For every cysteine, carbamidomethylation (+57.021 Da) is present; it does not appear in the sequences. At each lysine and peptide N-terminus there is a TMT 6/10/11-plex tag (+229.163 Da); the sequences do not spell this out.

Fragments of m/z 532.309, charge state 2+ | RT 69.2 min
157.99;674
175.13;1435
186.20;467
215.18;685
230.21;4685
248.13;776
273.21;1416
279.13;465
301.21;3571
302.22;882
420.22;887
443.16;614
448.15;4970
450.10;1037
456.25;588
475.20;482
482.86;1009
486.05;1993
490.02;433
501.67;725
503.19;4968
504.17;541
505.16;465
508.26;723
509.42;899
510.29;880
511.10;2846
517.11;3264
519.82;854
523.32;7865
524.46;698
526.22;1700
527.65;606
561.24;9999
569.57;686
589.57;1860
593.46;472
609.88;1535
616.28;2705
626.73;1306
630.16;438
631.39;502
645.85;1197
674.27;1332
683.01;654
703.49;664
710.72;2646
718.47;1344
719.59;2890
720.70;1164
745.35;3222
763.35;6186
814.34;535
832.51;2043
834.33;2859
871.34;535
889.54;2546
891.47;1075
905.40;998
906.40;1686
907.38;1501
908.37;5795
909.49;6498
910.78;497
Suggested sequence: AFLPSSGR (99%)
Modifications: only the fixed ones; Calculated monoisotopic mass: 1062.6025 Da; Share of listed intensity explained: 45%; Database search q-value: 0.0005; Taxon: Paratrimastix pyriformis
Annotation: b3 at 561.24, precursor-18^2 at 523.32, y7 at 763.35, b2 at 448.15, y5 at 503.19, b1 at 301.21, b5 at 745.35, y6 at 616.28, b7 at 889.54, b6 at 832.51, y1 at 175.13, a1 at 273.21, a2 at 420.22, y2-17 at 215.18, y1-17 at 157.99, y5 13C at 504.17, b6-18 at 814.34, b7-18 at 871.34

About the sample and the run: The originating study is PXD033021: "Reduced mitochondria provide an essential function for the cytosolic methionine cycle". Species sampled: Paratrimastix pyriformis. The sample: material: cells; tmt channels: differential centrifugation subcellular fractions (LOPIT). The proteins had been digested by trypsin. Fragmentation: CID; instrument: Orbitrap Fusion. Expect fragment mass errors of up to 0.5 m/z.